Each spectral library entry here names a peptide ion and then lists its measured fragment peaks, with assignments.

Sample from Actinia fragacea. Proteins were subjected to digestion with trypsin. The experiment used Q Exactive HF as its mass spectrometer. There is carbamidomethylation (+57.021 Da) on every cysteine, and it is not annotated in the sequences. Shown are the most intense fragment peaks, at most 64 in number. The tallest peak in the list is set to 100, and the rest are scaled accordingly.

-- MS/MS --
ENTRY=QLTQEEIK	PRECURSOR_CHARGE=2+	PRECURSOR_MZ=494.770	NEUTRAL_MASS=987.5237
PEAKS
- 147.112/100 y1
- 747.385/91 y6
- 129.102/77 y1-H2O
- 197.128/74 internal-LT-H2O
- 485.762/72 parent-H2O²⁺
- 260.196/55 y2
- 249.098/52
- 130.086/50 y1-NH3
- 711.328/49 b6-H2O
- 214.154/44 a2
- 196.144/37
- 518.282/35 y4
- 230.113/27 internal-TQ
- 101.071/27 a1
- 629.311/26 y5-NH3
- 110.071/25
- 646.339/25 y5
- 224.139/24 b2-H2O
- 609.335/24
- 175.119/22
- 102.055/21 imm E
- 325.186/19 b3-H2O
- 582.286/19 b5-H2O
- 488.196/18 internal-TQEE
- 740.425/18
- 326.170/17 b3-NH3
- 136.075/17
- 225.123/16 b2-NH3
- 548.243/15
- 528.277/15
- 215.139/14 internal-LT
- 221.103/14
- 371.228/14 y3-H2O
- 381.140/14
- 335.157/13
- 362.181/13
- 361.197/12
- 389.238/12 y3
- 500.268/12 y4-H2O
- 477.253/12
- 259.092/12 internal-EE
- 210.435/11
- 129.066/11
- 242.149/10 b2
- 120.081/10
- 143.118/10
- 860.473/10 y7
- 234.144/10
- 141.065/9
- 365.684/9 y6-NH3²⁺
- 468.735/9
- 241.081/9 internal-EE-H2O
- 824.408/9 b7-H2O
- 767.254/9
- 379.207/9
- 201.123/9
- 387.149/8 internal-QEE
- 199.107/8
- 603.295/8
- 634.300/8
- 212.102/8 internal-TQ-H2O
- 683.331/8
- 252.097/7
- 714.318/7
Reliability: very strong, 99%

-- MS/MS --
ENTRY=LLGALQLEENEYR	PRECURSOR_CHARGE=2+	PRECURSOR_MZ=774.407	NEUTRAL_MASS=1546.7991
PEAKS
- 952.434/100 y7
- 1321.637/93 y11
- 1113.625/89
- 1080.494/80 y8
- 336.118/79
- 199.180/78 a2
- 1193.577/71 y9
- 1000.540/68
- 839.351/65 y6
- 887.456/55
- 355.233/54 b4
- 284.196/52 b3
- 242.149/50 internal-LQ
- 1063.469/34 y8-NH3
- 251.102/33
- 758.413/32
- 227.175/31 b2
- 279.097/29
- 710.309/28 y5
- 327.239/26 a4
- 643.386/23
- 581.265/23 y4
- 435.187/22
- 175.119/20 y1
- 338.181/20 y2
- 210.359/19
- 407.191/17
- 1062.481/17 y8-H2O
- 1264.616/15 y10
- 359.239/15
- 129.102/14
- 548.270/12
- 440.321/12 a5
- 120.081/12
- 468.316/12 b5
- 234.123/11
- 483.290/10
- 766.441/10
- 370.207/10 internal-GALQ
- 136.075/9 imm Y
- 596.373/9 b6
- 270.181/9
- 101.071/9 imm Q
- 466.264/9
- 262.118/8
- 515.329/7
- 1269.714/7
- 303.784/7
- 423.296/7
- 201.123/6
- 1304.612/6 y11-NH3
- 821.341/6 y6-H2O
- 1321.456/6
- 1113.495/5
- 157.133/5 internal-AL-CO
- 1193.433/5
- 205.097/5
- 185.128/5 internal-AL
- 310.211/5
- 320.160/5
- 438.270/5
- 147.113/5
- 1287.595/5
- 214.155/5 internal-LQ-CO
Reliability: very strong, 99%

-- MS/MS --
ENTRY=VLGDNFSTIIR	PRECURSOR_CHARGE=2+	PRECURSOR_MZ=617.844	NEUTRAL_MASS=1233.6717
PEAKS
- 263.138/100
- 166.086/28
- 1022.524/26 y9
- 227.175/21
- 185.165/19 a2
- 199.180/19
- 209.092/10
- 120.081/10 imm F
- 589.366/9 y5
- 175.119/7 y1
- 374.169/7
- 213.159/6 b2
- 850.477/6 y7
- 392.181/5
- 173.128/5
- 817.475/5
- 356.217/5
- 716.429/4
- 736.435/4 y6
- 136.076/4
- 129.102/4
- 402.212/3
- 201.123/3
- 243.133/3
- 181.096/3
- 1005.497/3 y9-NH3
- 288.202/3 y2
- 502.332/2 y4
- 256.092/2
- 147.112/2
- 1136.605/2 y10 M+1
- 102.055/2
- 964.541/2
- 965.499/2 y8
- 587.386/2
- 419.242/2
- 245.128/2
- 1135.606/2 y10
- 474.302/2
- 1079.573/2
- 159.076/2
- 1004.505/2 y9-H2O
- 235.107/2
- 303.783/2
- 274.103/2
- 133.043/1
- 203.138/1
- 915.415/1
- 215.139/1
- 454.228/1
- 169.097/1
- 287.098/1 internal-GDN
- 359.215/1
- 159.091/1
- 244.165/1
- 130.086/1
- 155.118/1
- 609.300/1
- 993.451/1
- 962.494/1
- 132.102/1
- 225.123/1
- 977.522/1
- 272.172/1
Reliability: very strong, 99%